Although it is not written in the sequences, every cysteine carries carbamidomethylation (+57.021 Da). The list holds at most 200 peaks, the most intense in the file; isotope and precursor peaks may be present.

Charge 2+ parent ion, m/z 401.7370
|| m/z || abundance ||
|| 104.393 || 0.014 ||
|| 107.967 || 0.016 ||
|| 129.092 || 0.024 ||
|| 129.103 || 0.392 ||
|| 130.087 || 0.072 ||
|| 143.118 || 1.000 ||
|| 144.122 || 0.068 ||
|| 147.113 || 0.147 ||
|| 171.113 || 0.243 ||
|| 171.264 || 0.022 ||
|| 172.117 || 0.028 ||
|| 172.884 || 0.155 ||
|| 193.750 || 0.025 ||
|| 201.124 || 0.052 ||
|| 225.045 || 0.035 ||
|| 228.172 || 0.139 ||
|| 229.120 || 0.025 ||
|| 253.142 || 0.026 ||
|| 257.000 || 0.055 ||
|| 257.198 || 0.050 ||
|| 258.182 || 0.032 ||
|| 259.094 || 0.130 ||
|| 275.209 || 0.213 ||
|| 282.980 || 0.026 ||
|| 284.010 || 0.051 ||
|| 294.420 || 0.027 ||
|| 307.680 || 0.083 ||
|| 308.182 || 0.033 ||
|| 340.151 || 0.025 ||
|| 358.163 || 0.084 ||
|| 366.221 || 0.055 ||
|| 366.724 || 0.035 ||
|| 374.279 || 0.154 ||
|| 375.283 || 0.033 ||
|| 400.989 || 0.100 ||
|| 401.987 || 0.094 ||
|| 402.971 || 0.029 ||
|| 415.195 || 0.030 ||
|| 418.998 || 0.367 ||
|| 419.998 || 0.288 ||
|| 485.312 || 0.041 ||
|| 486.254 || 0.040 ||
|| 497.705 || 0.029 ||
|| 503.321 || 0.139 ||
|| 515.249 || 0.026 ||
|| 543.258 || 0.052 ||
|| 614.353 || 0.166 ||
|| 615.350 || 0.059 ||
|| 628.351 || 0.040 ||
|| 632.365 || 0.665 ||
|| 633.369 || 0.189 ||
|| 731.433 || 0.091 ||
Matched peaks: 143.12 a2; 632.37 y5; 129.10 y1-18; 171.11 b2; 275.21 y2; 633.37 y5 iso1; 614.35 y5-18; 374.28 y3; 147.11 y1; 228.17 int VK; 503.32 y4; 259.09 int EE; 731.43 y6; 358.16 int VEE; 307.68 y5-18^2+; 130.09 y1-17; 144.12 a2 iso1; 366.22 y6^2+; 201.12 int VE-28; 257.20 y2-18; 485.31 y4-18; 486.25 int EEVK; 366.72 y6^2+ iso1; 308.18 y5-18^2+ iso1; 375.28 y3 iso1; 258.18 y2-17; 172.12 b2 iso1; 340.15 int VEE-18; 229.12 int VE
Proposed sequence: AVEEVKK
Posterior probability: 99%
Lower-ranked matches: none found
Mods: none
Formula: C35H63N9O12
Mass error: -0.2 ppm
Bond coverage: 6 of 6
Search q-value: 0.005
Source protein: KH domain-containing RNA-binding protein QKI (QKI, Q96PU8)
Position in protein: 171-177
Measured neutral mass: 801.459 Da
Order not shown by the fragments: none

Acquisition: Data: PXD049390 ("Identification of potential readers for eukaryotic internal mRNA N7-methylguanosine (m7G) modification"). Species sampled: Homo sapiens. Digestion of the proteins employed trypsin. Instrument | Orbitrap Fusion Lumos.